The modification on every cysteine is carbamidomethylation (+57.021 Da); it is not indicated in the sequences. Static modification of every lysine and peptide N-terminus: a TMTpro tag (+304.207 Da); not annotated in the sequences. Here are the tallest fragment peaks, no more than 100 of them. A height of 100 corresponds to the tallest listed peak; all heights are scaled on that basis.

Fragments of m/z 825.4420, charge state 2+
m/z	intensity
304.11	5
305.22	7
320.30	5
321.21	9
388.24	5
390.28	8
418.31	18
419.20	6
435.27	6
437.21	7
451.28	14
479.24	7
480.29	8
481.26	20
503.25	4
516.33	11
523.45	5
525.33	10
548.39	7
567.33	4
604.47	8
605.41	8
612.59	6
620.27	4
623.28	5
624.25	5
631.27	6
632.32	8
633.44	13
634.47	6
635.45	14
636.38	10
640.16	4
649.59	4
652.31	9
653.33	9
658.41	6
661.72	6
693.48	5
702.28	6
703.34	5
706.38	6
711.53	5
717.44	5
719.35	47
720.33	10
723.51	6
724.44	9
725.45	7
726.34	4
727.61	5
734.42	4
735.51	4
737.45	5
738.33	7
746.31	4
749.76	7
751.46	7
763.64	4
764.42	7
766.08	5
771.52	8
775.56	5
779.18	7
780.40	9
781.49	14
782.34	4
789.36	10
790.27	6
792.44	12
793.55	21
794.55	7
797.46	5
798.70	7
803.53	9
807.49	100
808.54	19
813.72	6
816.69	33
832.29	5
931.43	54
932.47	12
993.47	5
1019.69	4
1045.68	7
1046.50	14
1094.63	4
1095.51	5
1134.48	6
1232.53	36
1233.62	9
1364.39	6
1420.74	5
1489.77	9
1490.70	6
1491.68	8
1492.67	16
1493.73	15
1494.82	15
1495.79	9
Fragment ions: 832.29 is y(7), 931.43 is y(8) +V, 1046.50 is y(9) +D, 1232.53 is y(10) +W, 418.31 is b(1) +L, 604.47 is b(2) +W, 1045.68 is b(6), 702.28 is y(6)-NH3, 390.28 is a(1), 719.35 is b(3) or y(6), 816.69 is p-H2O^2+, 419.20 is b(1) isotope, 932.47 is y(8) isotope, 1233.62 is y(10) isotope
Proposed peptide: LWDVLNGNCVR [firm, 99%]
PTMs: only the fixed ones
Chemical formula: C66[13C]7H117N19[15N]2O20S
Monoisotopic mass: 1648.8680 Da
Precursor error: +0.9 ppm
Explained intensity: 26%
Bond coverage: 5 of 10
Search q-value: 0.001
Protein's organism: Homo sapiens
Observed mass: 1648.869 Da
Residues whose order the peaks leave open: L5-N6, G7-R11

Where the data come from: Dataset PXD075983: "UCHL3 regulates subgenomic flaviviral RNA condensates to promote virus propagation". Sample organism: Homo sapiens. Sample details: strain: HEK293; material: streptavidin pulldown of cell lysate; extract: biotinylated proteins (BASU proximity labelling, streptavidin enrichment); mixed conditions: ZIKV sfRNA-BoxB or control RNA motif, Zika virus or mock infection. The protease here was trypsin. Measured on Q Exactive HF (CID). Low-resolution MS/MS; allow 0.5 m/z on fragment masses.